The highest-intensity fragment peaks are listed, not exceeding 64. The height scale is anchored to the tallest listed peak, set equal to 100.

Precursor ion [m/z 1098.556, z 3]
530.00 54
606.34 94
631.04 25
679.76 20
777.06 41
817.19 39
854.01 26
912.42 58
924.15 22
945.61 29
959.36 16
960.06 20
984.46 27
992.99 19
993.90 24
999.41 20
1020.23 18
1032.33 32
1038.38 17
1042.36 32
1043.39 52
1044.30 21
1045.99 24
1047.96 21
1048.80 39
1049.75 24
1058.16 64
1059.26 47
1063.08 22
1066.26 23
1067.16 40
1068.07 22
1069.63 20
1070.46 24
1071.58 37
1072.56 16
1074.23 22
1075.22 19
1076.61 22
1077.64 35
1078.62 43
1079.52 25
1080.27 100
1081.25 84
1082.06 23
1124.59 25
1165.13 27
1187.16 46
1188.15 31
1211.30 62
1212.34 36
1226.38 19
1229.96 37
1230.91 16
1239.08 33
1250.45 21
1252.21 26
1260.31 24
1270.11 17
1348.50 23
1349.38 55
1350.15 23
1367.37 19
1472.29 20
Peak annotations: [(530.00, "y4+"), (631.04, "y5+ +T"), (817.19, "y7+ +SV"), (1211.30, "y11+"), (606.34, "y11++"), (679.76, "y12++ +M[Oxidation]"), (1071.58, "y20++"), (1250.45, "y24++"), (1038.38, "b10+"), (854.01, "b16++"), (1042.36, "b20++"), (1239.08, "b24++"), (999.41, "y9-H2O+"), (1020.23, "b10-H2O+"), (959.36, "b19-H2O++"), (1229.96, "b24-H2O++"), (1212.34, "y11+ 13C")]
Peptide call: LINEPVEGEGNLLSQLASAM[Oxidation]PPTVSVTPEER
How sure: very likely
Modifications: oxidation on M20; Calculated mass: 3292.6497 Da; Bond coverage: 9 of 30; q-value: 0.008; Order not shown by the fragments: L1-E7, G8-G10, L12-L16, A17-A19, P21-V24, S25-V26, P28-R31

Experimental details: Enzyme used for proteolysis: trypsin. These are CID spectra. MS2 resolution: low (0.5 m/z tolerance).